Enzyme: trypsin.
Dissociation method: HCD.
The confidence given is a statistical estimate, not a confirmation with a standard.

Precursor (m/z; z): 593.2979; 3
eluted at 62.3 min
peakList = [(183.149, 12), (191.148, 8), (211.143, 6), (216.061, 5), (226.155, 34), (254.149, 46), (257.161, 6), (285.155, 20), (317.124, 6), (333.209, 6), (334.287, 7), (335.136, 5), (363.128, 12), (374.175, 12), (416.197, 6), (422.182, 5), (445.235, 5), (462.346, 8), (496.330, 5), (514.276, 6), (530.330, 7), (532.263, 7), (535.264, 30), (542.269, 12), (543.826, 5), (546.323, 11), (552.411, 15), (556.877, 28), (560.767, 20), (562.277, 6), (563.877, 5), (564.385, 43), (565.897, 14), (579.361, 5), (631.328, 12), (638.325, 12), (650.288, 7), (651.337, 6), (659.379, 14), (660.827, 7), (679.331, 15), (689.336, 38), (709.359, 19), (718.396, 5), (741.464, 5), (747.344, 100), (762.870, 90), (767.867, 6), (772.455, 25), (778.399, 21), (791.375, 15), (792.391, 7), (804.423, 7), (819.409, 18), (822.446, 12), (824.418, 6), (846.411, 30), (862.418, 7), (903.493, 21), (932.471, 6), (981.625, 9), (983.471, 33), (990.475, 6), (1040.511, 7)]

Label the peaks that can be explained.
- y3, 422.18
- y4, 535.26
- y5, 650.29
- y6, 747.34
- y6^2, 374.18
- y7, 846.41
- y8, 983.47
- y9^2, 560.77
- y11^2, 660.83
- y12^2, 689.34
- y13^2, 762.87
- y14^2, 819.41
- b2, 254.15
- b8, 932.47
- a2, 226.16

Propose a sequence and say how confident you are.
[Carbamyl]-PIFGSLHHVPDLSC[Carbamidomethyl]R
Reliability: very strong, 99%
Competing matches: none

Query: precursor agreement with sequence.
The m/z calculates to 593.2983, so the error is -0.6 ppm.